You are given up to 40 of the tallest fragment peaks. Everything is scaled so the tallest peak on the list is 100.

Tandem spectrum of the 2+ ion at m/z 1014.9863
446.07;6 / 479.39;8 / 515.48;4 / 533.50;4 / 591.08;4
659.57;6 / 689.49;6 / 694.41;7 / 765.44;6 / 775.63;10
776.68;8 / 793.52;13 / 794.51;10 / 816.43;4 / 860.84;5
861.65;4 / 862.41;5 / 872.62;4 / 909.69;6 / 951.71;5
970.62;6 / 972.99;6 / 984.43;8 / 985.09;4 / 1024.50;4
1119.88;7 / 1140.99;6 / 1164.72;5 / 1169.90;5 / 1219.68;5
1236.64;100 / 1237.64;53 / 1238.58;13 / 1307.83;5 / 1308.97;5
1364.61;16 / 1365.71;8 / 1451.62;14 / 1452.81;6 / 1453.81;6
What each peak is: 689.49 y6+, 1024.50 y9+, 1236.64 y11+, 1307.83 y12+, 1364.61 y13+, 1451.62 y14+, 793.52 b8+, 1219.68 y11-NH3+, 775.63 b8-H2O+, 872.62 b9-H2O+, 694.41 a7+, 765.44 a8+, 1237.64 y11+ isotope, 1365.71 y13+ isotope, 1452.81 y14+ isotope
Leading candidate: VFAFLSGAPDYGDGQLDTR
Certainty: fairly confident, 90%
Formula: C91H133N23O30 | Mass error: -0.4 ppm | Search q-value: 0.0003 | Measured neutral mass: 2027.958 Da

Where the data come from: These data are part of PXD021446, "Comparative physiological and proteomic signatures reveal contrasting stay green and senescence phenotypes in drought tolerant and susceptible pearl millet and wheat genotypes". The study's record names Triticum aestivum and [Pennisetum] glaucum subsp. monodii. Experimental condition: extract: total protein, SDS-PAGE pre-fractionated, in-gel tryptic digest. The proteins had been digested by trypsin. These are CID spectra acquired on LTQ Orbitrap Elite. Low-resolution MS/MS; allow 0.5 m/z on fragment masses.